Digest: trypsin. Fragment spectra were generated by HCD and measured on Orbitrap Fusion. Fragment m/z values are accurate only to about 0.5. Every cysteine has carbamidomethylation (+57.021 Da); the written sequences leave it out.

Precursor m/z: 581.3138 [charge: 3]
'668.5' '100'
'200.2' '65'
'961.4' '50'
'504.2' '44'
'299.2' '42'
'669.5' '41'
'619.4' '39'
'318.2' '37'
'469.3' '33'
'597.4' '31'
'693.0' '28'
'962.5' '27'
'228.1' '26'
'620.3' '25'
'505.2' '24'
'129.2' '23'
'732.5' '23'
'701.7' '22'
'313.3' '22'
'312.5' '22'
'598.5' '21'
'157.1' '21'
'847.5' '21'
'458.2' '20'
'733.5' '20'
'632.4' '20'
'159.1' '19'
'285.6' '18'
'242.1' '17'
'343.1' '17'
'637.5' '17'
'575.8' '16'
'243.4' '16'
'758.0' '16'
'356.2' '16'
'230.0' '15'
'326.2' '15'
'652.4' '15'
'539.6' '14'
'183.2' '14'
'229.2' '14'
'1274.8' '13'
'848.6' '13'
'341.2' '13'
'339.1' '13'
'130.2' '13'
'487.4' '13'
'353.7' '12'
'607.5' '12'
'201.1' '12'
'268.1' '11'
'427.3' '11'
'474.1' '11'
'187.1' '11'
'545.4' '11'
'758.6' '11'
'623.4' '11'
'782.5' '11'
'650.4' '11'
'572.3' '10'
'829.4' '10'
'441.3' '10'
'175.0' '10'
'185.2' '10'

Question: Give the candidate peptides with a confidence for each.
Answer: KNIIQALNDLDWGNK (99%)

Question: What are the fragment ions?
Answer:
668.5: b_6
961.4: y_8
504.2: y_4
299.2: b_5^2+
669.5: b_6 iso1
619.4: y_5
318.2: y_3
469.3: b_4
597.4: b_5
962.5: y_8 iso1
129.2: y_1-H2O
732.5: y_6
847.5: y_7
159.1: W immonium
637.5: y_11^2+
575.8: precursor-H2O^3+
356.2: b_3
848.6: y_7 iso1
650.4: b_6-H2O

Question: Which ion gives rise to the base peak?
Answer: That's b_6 at m/z 668.5, in other words the first 6 residues (KNIIQA), charge 1+.